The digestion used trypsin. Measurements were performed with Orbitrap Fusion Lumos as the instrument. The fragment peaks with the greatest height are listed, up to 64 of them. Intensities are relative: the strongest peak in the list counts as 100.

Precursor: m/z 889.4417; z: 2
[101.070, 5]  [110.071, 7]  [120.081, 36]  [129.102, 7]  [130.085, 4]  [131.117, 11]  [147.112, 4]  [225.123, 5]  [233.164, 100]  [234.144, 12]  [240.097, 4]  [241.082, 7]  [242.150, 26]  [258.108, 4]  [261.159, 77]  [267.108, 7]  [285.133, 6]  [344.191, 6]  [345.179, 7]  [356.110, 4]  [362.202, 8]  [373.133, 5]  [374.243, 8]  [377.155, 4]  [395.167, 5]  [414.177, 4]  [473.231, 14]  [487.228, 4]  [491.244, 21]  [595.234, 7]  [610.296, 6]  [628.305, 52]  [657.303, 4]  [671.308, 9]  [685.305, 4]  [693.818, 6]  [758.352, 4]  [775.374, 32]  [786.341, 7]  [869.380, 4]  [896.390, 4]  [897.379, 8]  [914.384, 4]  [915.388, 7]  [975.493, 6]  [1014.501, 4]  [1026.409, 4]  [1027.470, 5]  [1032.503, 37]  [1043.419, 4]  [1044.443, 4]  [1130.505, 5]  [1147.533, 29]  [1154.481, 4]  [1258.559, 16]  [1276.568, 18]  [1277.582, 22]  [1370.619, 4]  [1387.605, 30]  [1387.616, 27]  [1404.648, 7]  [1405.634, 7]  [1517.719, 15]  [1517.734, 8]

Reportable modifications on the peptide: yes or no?
Nope.

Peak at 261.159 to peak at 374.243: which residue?
The peaks are 113.084 apart, matching leucine or isoleucine (L/I) with residue mass 113.084.

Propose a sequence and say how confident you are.
FILQEDGSLFHEQSK - 0.99

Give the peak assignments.
233.164: a2+
261.159: b2+
628.305: y5+
1032.503: y9+
120.081: imm. F
775.374: y6+
1147.533: y10+
1387.616: y12-NH3+
242.150: int. LQ
1277.582: y11+ iso1
491.244: y4+
1276.568: y11+
1258.559: y11-H2O+
1517.719: y13+
473.231: y4-H2O+
234.144: y2+
362.202: y3+
374.243: b3+
345.179: y3-NH3+
129.102: y1-H2O+
1404.648: y12+
267.108: int. HE
110.071: imm. H
975.493: y8+
693.818: y12-H2O++
610.296: y5-H2O+
285.133: int. FH
344.191: y3-H2O+
395.167: int. HEQ
373.133: int. QED
1130.505: y10-NH3+
101.070: imm. Q
758.352: y6-NH3+
258.108: int. QE
130.085: y1-NH3+
414.177: int. FHE
1014.501: y9-H2O+
147.112: y1+
240.097: int. QE-H2O
377.155: int. HEQ-H2O

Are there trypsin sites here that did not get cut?
No missed sites.

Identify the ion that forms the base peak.
m/z 233.164 is due to a2+, that is, the first 2 residues (FI), charge 1+, minus CO.